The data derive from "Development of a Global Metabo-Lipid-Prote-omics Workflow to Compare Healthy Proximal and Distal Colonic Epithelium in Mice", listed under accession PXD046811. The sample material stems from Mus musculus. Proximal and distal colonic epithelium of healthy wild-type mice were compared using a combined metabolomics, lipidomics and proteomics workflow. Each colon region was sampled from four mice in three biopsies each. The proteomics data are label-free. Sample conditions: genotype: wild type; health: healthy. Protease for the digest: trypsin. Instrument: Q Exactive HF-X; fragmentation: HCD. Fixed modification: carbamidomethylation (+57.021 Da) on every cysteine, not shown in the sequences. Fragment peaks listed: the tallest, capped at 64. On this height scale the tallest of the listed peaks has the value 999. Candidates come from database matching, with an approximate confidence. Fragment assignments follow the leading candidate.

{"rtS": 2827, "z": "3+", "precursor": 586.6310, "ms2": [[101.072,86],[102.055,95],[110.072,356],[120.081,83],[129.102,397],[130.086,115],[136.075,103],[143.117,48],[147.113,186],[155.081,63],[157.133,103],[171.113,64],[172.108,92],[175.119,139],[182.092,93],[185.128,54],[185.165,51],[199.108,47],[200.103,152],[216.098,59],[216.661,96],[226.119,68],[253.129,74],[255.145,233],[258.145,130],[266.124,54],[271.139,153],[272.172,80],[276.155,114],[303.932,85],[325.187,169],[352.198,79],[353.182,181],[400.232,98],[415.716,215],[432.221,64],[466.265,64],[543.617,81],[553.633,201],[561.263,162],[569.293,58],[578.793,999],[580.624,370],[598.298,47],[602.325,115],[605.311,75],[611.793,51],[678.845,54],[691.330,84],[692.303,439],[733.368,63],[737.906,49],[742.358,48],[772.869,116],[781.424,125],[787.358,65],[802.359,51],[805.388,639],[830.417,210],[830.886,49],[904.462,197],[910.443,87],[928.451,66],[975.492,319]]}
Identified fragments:
101.072 → immonium Q
102.055 → a1
110.072 → immonium H
120.081 → immonium F
129.102 → y1-18
130.086 → y1-17
147.113 → y1
258.145 → y2-18
266.124 → b5(2+)
276.155 → y2
415.716 → y7(2+)
543.617 → y14(3+)
580.624 → parent-18(3+)
605.311 → y5
611.793 → b11-18(2+)
678.845 → y11(2+)
733.368 → y6
830.417 → y7
910.443 → b8-18
928.451 → b8
Potential peptides:
* EGSKEFIHPQSIEEK, 99%
Mods: none
Chemical formula: C77H120N20O27
Calculated monoisotopic mass: 1756.8632 Da
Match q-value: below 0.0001
Protein match: Arginyl-tRNA--protein transferase 1 (Ate1, Q9Z2A5)
Position in protein: 164-178
Species: Mus musculus
Order taken from the database: G2-K4, F6-H8, S11-E13